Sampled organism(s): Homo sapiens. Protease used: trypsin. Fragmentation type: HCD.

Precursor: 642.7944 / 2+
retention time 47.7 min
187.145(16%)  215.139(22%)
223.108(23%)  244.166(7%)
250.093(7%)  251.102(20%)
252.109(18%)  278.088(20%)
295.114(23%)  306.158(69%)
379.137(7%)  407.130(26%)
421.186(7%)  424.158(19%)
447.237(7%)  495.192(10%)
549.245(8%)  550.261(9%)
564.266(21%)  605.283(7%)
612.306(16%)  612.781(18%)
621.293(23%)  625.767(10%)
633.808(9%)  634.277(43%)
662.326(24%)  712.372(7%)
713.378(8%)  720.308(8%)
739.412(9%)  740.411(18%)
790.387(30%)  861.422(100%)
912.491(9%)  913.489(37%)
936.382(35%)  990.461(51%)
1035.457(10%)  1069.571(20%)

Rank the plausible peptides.
(+43.01)-NHEAQIQDMR
ID confidence: 99%

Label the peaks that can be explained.
861.42 y7 | 306.16 y2 | 990.46 y8 | 634.28 precursor-NH3(2+) | 790.39 y6 | 407.13 b3-NH3 | 662.33 y5 | 295.11 b2 | 564.27 y9(2+) | 278.09 b2-NH3 | 424.16 b3 | 495.19 b4 | 549.25 y4 | 421.19 y3

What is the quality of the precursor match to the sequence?
A theoretical m/z of 642.7911 puts the error at +5.1 ppm.

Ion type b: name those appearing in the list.
b2, b3 and b4.

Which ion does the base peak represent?
m/z 861.422, ion y7, the last 7 residues (AQIQDMR), charge 1+.